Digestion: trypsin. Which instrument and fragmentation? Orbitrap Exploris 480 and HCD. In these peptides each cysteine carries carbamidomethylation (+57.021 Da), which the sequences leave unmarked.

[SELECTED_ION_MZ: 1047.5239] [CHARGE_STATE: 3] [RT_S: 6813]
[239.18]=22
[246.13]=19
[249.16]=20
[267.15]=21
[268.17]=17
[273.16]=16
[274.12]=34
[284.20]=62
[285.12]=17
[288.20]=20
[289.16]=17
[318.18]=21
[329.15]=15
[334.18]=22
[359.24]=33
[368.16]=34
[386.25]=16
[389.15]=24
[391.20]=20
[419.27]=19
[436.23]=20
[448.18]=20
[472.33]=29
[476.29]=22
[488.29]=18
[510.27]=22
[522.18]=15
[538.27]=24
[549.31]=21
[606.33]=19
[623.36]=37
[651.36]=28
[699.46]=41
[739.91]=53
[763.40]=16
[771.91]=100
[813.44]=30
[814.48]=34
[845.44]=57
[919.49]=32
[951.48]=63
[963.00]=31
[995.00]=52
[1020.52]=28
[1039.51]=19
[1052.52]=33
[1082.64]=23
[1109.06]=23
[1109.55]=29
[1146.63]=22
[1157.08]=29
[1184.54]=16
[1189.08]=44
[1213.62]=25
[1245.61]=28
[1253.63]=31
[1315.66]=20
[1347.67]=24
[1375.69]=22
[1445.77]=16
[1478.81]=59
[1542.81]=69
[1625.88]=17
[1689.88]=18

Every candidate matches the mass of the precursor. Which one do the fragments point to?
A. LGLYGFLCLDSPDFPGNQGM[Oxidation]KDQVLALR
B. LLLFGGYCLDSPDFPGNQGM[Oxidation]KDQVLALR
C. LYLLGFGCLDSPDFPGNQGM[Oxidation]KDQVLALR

A, that is, LGLYGFLCLDSPDFPGNQGM[Oxidation]KDQVLALR. The counts of b and y ions that match are 20 for A, 16 for B and 16 for C.

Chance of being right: 0.99
Matched peaks: 288.20 y2; 359.24 y3; 472.33 y4; 699.46 y6; 814.48 y7; 1146.63 y10; 1445.77 y13; 1542.81 y14; 771.91 y14²⁺; 1689.88 y15; 845.44 y15²⁺; 951.48 y17²⁺; 995.00 y18²⁺; 1052.52 y19²⁺; 1109.06 y20²⁺; 1189.08 y21²⁺; 1245.61 y22²⁺; 1347.67 y24²⁺; 284.20 b3; 651.36 b6; 1082.64 y10-CH4SO; 1478.81 y14-CH4SO; 739.91 y14-CH4SO²⁺; 763.40 y14-NH3²⁺; 1625.88 y15-CH4SO; 813.44 y15-CH4SO²⁺; 919.49 y17-CH4SO²⁺; 963.00 y18-CH4SO²⁺; 1020.52 y19-CH4SO²⁺; 1157.08 y21-CH4SO²⁺; 1213.62 y22-CH4SO²⁺; 1315.66 y24-CH4SO²⁺; 623.36 a6; 246.13 int(LC-CO); 274.12 int(LC); 318.18 int(GFL); 334.18 int(GLY); 368.16 int(YGF); 389.15 int(CLD); 391.20 int(GLYG)